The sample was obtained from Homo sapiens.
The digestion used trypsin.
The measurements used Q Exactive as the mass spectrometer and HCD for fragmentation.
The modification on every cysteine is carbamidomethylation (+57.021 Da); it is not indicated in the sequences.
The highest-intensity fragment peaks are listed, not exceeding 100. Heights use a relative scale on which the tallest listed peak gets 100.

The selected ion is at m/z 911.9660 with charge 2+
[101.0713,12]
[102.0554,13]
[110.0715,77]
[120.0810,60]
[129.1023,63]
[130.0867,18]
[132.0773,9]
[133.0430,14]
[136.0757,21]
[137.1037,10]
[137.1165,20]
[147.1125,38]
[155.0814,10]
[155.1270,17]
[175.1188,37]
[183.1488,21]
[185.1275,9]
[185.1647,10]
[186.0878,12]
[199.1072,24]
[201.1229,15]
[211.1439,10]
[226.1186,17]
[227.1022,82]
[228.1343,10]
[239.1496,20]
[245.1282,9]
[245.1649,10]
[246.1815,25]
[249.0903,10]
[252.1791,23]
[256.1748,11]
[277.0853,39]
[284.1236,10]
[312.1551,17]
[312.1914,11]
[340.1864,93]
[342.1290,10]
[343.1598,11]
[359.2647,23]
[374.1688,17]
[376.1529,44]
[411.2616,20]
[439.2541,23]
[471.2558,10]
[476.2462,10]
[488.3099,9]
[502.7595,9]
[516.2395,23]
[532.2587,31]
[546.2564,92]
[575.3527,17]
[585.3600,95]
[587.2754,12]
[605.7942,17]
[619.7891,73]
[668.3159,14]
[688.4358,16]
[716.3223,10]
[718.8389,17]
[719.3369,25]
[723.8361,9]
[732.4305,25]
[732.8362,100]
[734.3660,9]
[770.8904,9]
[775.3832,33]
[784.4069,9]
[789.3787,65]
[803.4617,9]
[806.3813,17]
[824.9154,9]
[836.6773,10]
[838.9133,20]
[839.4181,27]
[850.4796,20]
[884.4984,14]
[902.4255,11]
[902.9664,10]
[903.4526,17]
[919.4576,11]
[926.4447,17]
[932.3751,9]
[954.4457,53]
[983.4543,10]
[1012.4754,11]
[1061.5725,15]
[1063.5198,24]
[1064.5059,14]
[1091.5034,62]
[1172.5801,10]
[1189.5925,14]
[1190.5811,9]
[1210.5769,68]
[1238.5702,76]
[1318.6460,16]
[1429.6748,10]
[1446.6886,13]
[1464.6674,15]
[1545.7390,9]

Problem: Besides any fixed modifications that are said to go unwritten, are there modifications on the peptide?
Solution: No, none.

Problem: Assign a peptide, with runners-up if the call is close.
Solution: {"VREWYGYHFPELVK": "secure, 99%"}

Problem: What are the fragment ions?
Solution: 102.0554 [imm(E)]; 110.0715 [imm(H)]; 120.0810 [imm(F)]; 129.1023 [y_1-18]; 130.0867 [y_1-17]; 136.0757 [imm(Y)]; 147.1125 [y_1]; 199.1072 [PE-28 internal]; 227.1022 [PE internal]; 239.1496 [b_2-17]; 245.1282 [FP internal]; 246.1815 [y_2]; 256.1748 [b_2]; 340.1864 [PEL internal]; 359.2647 [y_3]; 374.1688 [FPE internal]; 439.2541 [PELV internal]; 488.3099 [y_4]; 546.2564 [b_8^2+]; 585.3600 [y_5]; 619.7891 [b_9^2+]; 668.3159 [b_10^2+]; 723.8361 [b_11-18^2+]; 732.4305 [y_6]; 732.8362 [b_11^2+]; 734.3660 [b_5]; 775.3832 [y_12-18^2+]; 789.3787 [b_12^2+]; 838.9133 [b_13^2+]; 839.4181 [b_13^2+ 13C]; 902.9664 [p-18^2+]; 903.4526 [p-17^2+]; 926.4447 [a_7]; 954.4457 [b_7]; 1091.5034 [b_8]; 1210.5769 [a_9]; 1238.5702 [b_9]; 1464.6674 [b_11]

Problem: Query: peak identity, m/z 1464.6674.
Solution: That's b_11 at m/z 1464.6674, in other words the first 11 residues (VREWYGYHFPE), charge 1+.